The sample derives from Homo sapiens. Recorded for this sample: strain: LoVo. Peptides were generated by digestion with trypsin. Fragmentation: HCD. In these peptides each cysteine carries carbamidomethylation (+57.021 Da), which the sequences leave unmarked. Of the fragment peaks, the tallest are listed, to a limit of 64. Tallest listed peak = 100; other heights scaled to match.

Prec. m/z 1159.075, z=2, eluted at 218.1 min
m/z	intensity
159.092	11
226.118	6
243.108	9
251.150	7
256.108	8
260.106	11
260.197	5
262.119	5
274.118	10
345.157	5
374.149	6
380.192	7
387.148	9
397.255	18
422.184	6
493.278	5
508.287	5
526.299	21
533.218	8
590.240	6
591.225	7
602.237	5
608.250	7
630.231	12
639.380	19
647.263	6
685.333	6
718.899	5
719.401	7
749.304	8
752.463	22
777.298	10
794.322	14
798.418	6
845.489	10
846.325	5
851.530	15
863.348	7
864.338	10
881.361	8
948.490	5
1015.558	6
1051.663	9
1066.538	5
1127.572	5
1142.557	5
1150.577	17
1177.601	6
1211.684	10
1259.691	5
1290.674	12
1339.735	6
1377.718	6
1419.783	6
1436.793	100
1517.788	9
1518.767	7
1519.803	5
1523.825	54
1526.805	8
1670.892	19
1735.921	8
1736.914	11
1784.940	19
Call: WSMQNFSPQCSIVLLEHLK
Estimated probability: 0.99
Also possible: -
Mods: only the fixed ones; Formula: C104H161N27O29S2; Bond coverage: 14 of 18; Precursor neutral mass: 2316.135 Da; Order not shown by the fragments: W1-S2, M3-Q4, S11-I12, L18-K19
Identified fragments: 260.197 -> y2, 397.255 -> y3, 526.299 -> y4, 639.380 -> y5, 752.463 -> y6, 851.530 -> y7, 1051.663 -> y9, 1211.684 -> y10, 1339.735 -> y11, 1436.793 -> y12, 718.899 -> y12++, 1523.825 -> y13, 1670.892 -> y14, 1784.940 -> y15, 274.118 -> b2, 533.218 -> b4, 647.263 -> b5, 794.322 -> b6, 881.361 -> b7, 508.287 -> y4-H2O, 1419.783 -> y12-NH3, 948.490 -> y16-NH3++, 256.108 -> b2-H2O, 387.148 -> b3-H2O, 630.231 -> b5-NH3, 777.298 -> b6-NH3, 863.348 -> b7-H2O, 864.338 -> b7-NH3, 1150.577 -> precursor-NH3++, 226.118 -> internal PQ, 243.108 -> internal QN, 251.150 -> internal HL, 260.106 -> internal MQ, 262.119 -> internal NF, 374.149 -> internal MQN, 380.192 -> internal LEH, 493.278 -> internal LLEH, 685.333 -> internal PQCSIV, 159.092 -> immonium W, 719.401 -> y12++ M+1